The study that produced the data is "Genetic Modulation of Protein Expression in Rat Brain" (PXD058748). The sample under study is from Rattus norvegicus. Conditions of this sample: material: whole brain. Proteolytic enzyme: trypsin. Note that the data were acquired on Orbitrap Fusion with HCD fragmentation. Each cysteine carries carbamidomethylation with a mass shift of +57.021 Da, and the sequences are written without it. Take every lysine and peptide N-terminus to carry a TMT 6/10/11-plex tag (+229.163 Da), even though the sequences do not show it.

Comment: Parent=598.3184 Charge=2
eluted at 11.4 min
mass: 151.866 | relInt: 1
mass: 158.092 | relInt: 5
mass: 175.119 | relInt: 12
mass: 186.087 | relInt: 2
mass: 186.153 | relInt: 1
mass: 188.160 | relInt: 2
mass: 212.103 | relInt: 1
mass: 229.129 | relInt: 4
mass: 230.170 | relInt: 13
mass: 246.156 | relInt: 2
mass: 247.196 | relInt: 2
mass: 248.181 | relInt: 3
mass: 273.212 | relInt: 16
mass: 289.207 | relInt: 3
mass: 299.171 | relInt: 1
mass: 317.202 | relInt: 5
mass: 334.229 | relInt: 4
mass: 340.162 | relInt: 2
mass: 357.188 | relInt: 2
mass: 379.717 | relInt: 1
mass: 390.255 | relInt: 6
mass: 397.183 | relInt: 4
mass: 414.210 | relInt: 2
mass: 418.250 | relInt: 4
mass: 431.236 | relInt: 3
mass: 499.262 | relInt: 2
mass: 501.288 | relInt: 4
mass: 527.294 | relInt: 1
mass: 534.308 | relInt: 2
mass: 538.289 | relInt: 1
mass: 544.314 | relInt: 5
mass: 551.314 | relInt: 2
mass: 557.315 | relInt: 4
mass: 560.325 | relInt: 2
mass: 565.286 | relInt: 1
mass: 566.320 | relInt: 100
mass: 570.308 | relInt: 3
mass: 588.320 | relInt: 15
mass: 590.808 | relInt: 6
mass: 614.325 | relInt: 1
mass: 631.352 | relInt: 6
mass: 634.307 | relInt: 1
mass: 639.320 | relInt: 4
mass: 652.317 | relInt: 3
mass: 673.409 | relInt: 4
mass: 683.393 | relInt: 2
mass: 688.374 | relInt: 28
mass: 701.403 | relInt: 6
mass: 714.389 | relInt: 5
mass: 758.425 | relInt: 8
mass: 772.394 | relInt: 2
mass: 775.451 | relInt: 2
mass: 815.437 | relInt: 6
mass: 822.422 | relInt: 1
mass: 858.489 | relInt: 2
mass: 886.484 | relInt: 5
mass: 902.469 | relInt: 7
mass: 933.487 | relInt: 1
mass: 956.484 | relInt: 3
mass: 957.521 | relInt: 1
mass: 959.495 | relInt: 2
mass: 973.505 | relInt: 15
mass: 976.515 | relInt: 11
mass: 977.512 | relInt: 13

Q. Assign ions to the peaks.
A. 158.092 = y1-NH3, 175.119 = y1, 229.129 = y2-NH3, 230.170 = whole tag, 246.156 = y2, 289.207 = a1, 317.202 = b1, 357.188 = y3-NH3, 390.255 = a2, 414.210 = y4-NH3, 418.250 = b2, 431.236 = y4, 501.288 = b3-CH4SO, 527.294 = y5-NH3, 565.286 = b3, 566.320 = prec-CH4SO(2+), 588.320 = b4-CH4SO, 614.325 = y6-NH3, 631.352 = y6, 634.307 = b4-H2O, 652.317 = b4, 701.403 = b5-CH4SO, 714.389 = y7-CH4SO, 758.425 = b6-CH4SO, 815.437 = y8-CH4SO, 822.422 = b6, 886.484 = b7-CH4SO, 957.521 = b8-CH4SO

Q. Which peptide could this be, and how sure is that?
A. STM(+15.99)SIGQAR (secure)